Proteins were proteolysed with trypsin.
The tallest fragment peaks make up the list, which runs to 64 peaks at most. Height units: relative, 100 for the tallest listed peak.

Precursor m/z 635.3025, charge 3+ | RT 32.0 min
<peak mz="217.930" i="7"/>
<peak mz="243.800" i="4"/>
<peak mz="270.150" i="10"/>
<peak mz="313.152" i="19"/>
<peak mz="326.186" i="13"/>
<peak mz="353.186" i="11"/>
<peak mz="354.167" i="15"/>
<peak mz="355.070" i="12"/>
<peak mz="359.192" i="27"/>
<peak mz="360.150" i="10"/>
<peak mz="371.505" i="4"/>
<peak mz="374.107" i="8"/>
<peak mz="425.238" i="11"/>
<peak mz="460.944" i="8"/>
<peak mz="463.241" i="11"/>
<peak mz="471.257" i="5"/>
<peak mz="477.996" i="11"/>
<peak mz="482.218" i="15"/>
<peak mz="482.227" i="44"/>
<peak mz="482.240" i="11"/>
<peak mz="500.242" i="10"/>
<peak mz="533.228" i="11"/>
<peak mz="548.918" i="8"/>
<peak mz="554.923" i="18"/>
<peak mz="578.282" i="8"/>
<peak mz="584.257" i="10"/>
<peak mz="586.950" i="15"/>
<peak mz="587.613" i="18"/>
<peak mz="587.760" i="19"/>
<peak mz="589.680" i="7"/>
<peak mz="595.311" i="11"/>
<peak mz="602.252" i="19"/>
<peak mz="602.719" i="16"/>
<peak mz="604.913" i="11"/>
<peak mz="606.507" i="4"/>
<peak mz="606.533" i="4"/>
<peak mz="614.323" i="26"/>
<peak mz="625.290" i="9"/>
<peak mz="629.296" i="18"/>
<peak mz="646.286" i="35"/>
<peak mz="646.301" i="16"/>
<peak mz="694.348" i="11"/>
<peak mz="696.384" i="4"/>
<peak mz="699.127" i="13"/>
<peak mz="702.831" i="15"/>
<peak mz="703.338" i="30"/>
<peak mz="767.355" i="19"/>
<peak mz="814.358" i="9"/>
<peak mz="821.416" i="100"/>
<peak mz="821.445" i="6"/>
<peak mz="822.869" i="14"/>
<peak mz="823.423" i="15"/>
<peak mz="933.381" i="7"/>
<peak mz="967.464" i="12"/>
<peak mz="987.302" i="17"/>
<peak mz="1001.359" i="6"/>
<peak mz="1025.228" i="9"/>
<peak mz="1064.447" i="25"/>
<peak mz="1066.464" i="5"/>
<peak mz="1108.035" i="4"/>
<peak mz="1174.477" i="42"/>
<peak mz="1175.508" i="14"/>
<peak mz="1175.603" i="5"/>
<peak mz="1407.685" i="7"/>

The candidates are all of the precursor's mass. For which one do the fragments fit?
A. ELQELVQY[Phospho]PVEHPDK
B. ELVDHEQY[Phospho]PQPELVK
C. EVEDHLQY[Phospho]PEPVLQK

A. The b and y ion matches total 9 for A, 0 for B and 0 for C.

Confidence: 0.99
Fragment matches:
ion	m/z
y5 2+	313.152
b3-H2O	353.186
b3-NH3	354.167
y3	359.192
b4-H2O	482.227
b4	500.242
b5-H2O	595.311
y5	625.290
precursor-H2O 3+	629.296
y10 2+	646.286
y11 2+	702.831
y12 2+	767.355
y7	821.416
y13-NH3 2+	822.869
b7-NH3	823.423
y8	1064.447
b8-NH3	1066.464